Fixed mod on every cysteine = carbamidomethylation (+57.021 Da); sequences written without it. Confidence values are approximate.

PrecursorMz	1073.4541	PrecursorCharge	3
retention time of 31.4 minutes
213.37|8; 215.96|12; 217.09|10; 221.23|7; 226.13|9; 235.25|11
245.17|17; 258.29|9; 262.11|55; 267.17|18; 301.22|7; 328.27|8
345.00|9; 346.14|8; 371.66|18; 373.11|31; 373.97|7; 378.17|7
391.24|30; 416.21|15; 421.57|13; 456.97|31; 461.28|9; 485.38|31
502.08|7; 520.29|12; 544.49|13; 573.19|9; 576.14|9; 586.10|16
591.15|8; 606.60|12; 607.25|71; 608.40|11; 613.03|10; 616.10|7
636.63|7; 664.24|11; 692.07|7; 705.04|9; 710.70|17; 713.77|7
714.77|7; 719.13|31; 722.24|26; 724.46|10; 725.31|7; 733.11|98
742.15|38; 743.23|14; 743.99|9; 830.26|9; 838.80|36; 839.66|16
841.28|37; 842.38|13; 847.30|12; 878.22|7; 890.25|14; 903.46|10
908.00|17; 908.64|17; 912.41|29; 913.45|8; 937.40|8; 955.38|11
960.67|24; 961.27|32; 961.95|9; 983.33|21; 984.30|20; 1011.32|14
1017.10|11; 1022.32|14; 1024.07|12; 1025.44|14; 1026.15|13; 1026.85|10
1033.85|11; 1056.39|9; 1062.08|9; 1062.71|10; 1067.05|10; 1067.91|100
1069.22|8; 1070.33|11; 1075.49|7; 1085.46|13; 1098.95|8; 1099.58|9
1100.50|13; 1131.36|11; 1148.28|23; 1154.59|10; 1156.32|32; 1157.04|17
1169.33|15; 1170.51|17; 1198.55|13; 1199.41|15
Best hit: RQAEQEVAASQEHPDEDEFNWDSEEDK
Match probability: 0.99
Other possibilities: none in contention
Modifications: none
Molecular formula: C133H192N38O56
Precursor error: +1.9 ppm
Intensity explained: 46%
Backbone bonds with an ion: 19 of 26
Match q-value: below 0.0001
Neutral mass: 3217.340 Da
Fragment ions:
* 262.11 = y2
* 391.24 = y3
* 520.29 = y4
* 607.25 = y5
* 722.24 = y6
* 1022.32 = y8
* 1169.33 = y9
* 878.22 = y14++
* 485.38 = b4
* 742.15 = b6
* 371.66 = b6++
* 841.28 = b7
* 912.41 = b8
* 456.97 = b8++
* 983.33 = b9
* 1198.55 = b11
* 664.24 = b12++
* 838.80 = b15++
* 903.46 = b16++
* 961.27 = b17++
* 1025.44 = b18++
* 1098.95 = b19++
* 1156.32 = b20++
* 502.08 = y4-H2O
* 267.17 = b2-H2O
* 328.27 = a3
* 733.11 = b13++ or b19+++
* 608.40 = y5 isotope
* 743.23 = b6 isotope
* 842.38 = b7 isotope
* 913.45 = b8 isotope

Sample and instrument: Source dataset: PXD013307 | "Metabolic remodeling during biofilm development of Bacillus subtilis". This one is from Bacillus subtilis subsp. subtilis NCIB 3610 = ATCC 6051 = DSM 10. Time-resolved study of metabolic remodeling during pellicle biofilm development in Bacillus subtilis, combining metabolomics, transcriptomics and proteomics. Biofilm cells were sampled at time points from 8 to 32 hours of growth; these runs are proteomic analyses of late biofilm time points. Experimental condition: strain: NCIB 3610; material: pellicle biofilm cells; time: 32 h. Protease for the digest: trypsin. Fragmentation technique: HCD. The fragment scans are low resolution (about ±0.5 m/z).